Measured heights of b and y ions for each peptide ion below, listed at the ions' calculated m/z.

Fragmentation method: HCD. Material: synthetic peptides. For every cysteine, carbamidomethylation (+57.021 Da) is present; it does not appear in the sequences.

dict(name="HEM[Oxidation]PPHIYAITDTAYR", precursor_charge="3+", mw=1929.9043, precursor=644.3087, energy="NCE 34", peakList=[(175.119, 33, "y1"), (267.109, 12, "b2"), (373.158, 100, "b6^2"), (409.219, 3, "y3"), (414.144, 10, "b3"), (429.700, 27, "b7^2"), (510.267, 36, "y4"), (511.197, 3, "b4"), (511.232, 18, "b8^2"), (546.750, 19, "b9^2"), (603.292, 2, "b10^2"), (608.250, 4, "b5"), (625.294, 11, "y5"), (662.338, 4, "y11^2"), (710.865, 3, "y12^2"), (726.342, 37, "y6"), (745.309, 27, "b6"), (759.391, 17, "y13^2"), (797.372, 9, "b14^2"), (832.909, 3, "y14^2"), (839.426, 36, "y7"), (858.393, 3, "b7"), (897.430, 6, "y15^2"), (910.463, 54, "y8"), (1021.456, 2, "b8"), (1073.526, 94, "y9"), (1186.610, 22, "y10"), (1323.669, 4, "y11"), (1420.722, 5, "y12"), (1517.775, 2, "y13")])

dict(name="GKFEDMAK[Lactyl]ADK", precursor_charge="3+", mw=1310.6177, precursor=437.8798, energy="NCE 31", peakList=[(147.113, 38, "y1"), (186.124, 21, "b2"), (262.140, 45, "y2"), (267.150, 16, "y4^2"), (289.134, 1, "b5^2"), (302.669, 15, "y5^2"), (333.177, 71, "y3"), (368.189, 4, "y6^2"), (462.235, 10, "b4"), (490.224, 4, "y8^2"), (490.231, 4, "b8^2"), (533.293, 100, "y4"), (577.262, 57, "b5"), (583.263, 1, "b10^2"), (604.330, 79, "y5"), (708.302, 20, "b6"), (735.371, 7, "y6"), (779.339, 9, "b7"), (850.398, 2, "y7"), (979.440, 1, "y8"), (979.455, 1, "b8")])

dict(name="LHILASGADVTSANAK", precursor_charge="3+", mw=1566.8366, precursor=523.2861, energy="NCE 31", peakList=[(147.113, 11, "y1"), (218.150, 13, "y2"), (251.150, 27, "b2"), (296.158, 5, "y6^2"), (332.193, 10, "y3"), (345.693, 3, "y7^2"), (346.708, 1, "b7^2"), (364.234, 32, "b3"), (403.230, 18, "y4"), (438.725, 1, "y9^2"), (439.740, 4, "b9^2"), (477.318, 17, "b4"), (490.262, 52, "y5"), (539.798, 3, "b11^2"), (546.270, 1, "y12^2"), (548.355, 18, "b5"), (591.310, 100, "y6"), (635.388, 9, "b6"), (690.378, 10, "y7"), (692.409, 15, "b7"), (711.373, 1, "b15^2"), (763.446, 11, "b8"), (805.405, 16, "y8"), (876.442, 15, "y9"), (878.473, 48, "b9"), (933.464, 2, "y10"), (977.541, 2, "b10")])

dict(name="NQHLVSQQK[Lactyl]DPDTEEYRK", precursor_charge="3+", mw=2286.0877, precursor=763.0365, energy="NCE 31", peakList=[(147.113, 4, "y1"), (233.642, 2, "y3^2"), (243.109, 11, "b2"), (247.130, 2, "b4^2"), (303.214, 7, "y2"), (340.180, 2, "b6^2"), (380.168, 26, "b3"), (404.209, 2, "b7^2"), (413.209, 21, "y6^2"), (466.277, 15, "y3"), (468.238, 11, "b8^2"), (470.722, 2, "y7^2"), (493.252, 28, "b4"), (519.249, 100, "y8^2"), (568.296, 4, "b9^2"), (576.762, 13, "y9^2"), (592.320, 32, "b5"), (595.320, 8, "y4"), (625.810, 3, "b10^2"), (679.352, 13, "b6"), (724.362, 11, "y5"), (731.850, 5, "b12^2"), (740.849, 3, "y11^2"), (804.879, 3, "y12^2"), (807.411, 11, "b7"), (825.410, 25, "y6"), (848.395, 8, "y13^2"), (897.929, 9, "y14^2"), (935.469, 28, "b8"), (940.437, 12, "y7"), (954.471, 3, "y15^2"), (1023.000, 11, "y16^2"), (1037.490, 99, "y8"), (1135.585, 3, "b9"), (1152.517, 26, "y9"), (1250.612, 12, "b10"), (1352.633, 7, "y10"), (1462.692, 1, "b12"), (1480.691, 1, "y11"), (1794.850, 3, "y14")])

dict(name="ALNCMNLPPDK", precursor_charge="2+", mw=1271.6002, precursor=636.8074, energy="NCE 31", peakList=[(147.113, 22, "y1"), (185.128, 16, "b2"), (299.171, 7, "b3"), (359.193, 13, "y3"), (456.245, 100, "y4"), (459.202, 7, "b4"), (487.725, 2, "y8^2"), (544.747, 3, "y9^2"), (569.329, 5, "y5"), (590.242, 1, "b5"), (601.289, 1, "y10^2"), (683.372, 8, "y6"), (704.285, 1, "b6"), (814.413, 9, "y7"), (817.370, 4, "b7"), (974.443, 10, "y8"), (1088.486, 15, "y9"), (1126.502, 1, "b10")])

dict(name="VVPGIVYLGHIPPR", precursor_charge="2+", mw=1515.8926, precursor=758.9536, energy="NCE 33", peakList=[(175.119, 14, "y1"), (199.144, 11, "b2"), (272.172, 5, "y2"), (369.224, 100, "y3"), (466.302, 4, "b5"), (476.772, 8, "y8^2"), (482.309, 14, "y4"), (526.306, 9, "y9^2"), (582.848, 4, "y10^2"), (611.359, 7, "y11^2"), (619.367, 20, "y5"), (659.885, 74, "y12^2"), (676.389, 62, "y6"), (789.473, 37, "y7"), (952.536, 73, "y8"), (1035.599, 5, "b10"), (1051.605, 55, "y9"), (1148.683, 3, "b11"), (1164.689, 7, "y10"), (1221.710, 18, "y11"), (1318.763, 47, "y12")])

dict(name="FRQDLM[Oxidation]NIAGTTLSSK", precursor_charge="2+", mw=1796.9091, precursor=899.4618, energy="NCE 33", peakList=[(147.113, 48, "y1"), (234.145, 68, "y2"), (304.177, 10, "b2"), (321.177, 100, "y3"), (432.235, 11, "b3"), (434.261, 32, "y4"), (517.758, 17, "b8^2"), (535.309, 26, "y5"), (547.262, 54, "b4"), (553.277, 11, "b9^2"), (636.356, 11, "y6"), (660.346, 21, "b5"), (693.378, 40, "y7"), (764.415, 42, "y8"), (807.382, 16, "b6"), (921.425, 26, "b7"), (991.542, 10, "y10"), (1034.509, 25, "b8"), (1105.546, 31, "b9"), (1162.567, 16, "b10"), (1263.615, 11, "b11"), (1364.663, 14, "b12")])

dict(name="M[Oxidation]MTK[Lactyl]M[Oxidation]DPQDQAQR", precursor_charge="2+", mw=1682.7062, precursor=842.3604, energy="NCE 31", peakList=[(175.119, 4, "y1"), (279.083, 5, "b2"), (303.178, 2, "y2"), (374.215, 3, "y3"), (380.131, 3, "b3"), (502.273, 5, "y4"), (580.247, 1, "b4"), (617.300, 5, "y5"), (652.799, 1, "y10^2"), (703.322, 2, "y11^2"), (727.282, 1, "b5"), (745.359, 1, "y6"), (768.843, 1, "y12^2"), (842.309, 3, "b6"), (842.411, 100, "y7"), (957.438, 11, "y8"), (1104.474, 2, "y9"), (1304.590, 1, "y10"), (1405.638, 2, "y11"), (1536.678, 1, "y12")])